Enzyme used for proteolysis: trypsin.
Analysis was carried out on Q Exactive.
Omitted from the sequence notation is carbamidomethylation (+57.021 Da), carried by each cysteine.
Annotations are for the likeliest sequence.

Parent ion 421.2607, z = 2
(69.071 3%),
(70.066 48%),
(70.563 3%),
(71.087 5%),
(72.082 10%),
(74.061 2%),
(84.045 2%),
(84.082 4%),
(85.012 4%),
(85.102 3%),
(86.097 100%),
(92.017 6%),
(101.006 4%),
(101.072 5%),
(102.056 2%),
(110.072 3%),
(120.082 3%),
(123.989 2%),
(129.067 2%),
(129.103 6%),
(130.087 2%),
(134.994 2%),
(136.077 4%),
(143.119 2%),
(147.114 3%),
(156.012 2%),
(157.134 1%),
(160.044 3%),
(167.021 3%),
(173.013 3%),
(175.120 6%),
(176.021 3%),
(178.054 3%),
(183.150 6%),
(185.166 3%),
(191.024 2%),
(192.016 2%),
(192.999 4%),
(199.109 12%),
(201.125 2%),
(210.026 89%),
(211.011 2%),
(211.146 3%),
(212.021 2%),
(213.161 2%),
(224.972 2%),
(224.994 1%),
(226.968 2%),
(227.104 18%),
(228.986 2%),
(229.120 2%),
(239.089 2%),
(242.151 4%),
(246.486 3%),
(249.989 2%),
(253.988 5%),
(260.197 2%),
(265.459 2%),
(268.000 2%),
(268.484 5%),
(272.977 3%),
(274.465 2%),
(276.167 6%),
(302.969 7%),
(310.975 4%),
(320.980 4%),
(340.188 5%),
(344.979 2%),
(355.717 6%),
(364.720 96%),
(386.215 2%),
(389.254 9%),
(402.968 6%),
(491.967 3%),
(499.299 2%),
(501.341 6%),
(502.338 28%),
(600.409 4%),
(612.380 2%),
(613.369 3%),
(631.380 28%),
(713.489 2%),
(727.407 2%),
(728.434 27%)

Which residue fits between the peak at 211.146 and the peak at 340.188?
The gap comes to 129.042. The residue that fits is glutamate (E), residue mass 129.043.

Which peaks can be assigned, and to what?
70.066 P immonium, 74.061 T immonium, 84.045 E-H2O immonium, 86.097 L/I immonium, 102.056 E immonium, 175.120 y1, 183.150 a2, 199.109 int(PE-CO), 211.146 b2, 227.104 int(PE), 276.167 y2, 340.188 b3, 355.717 y6-H2O^2+, 364.720 y6^2+, 389.254 y3, 502.338 y4, 613.369 y5-H2O, 631.380 y5, 728.434 y6

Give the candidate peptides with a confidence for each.
IPELLTR [0.98]

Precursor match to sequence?
The mass error is -0.1 ppm, as the calculated m/z is 421.2607.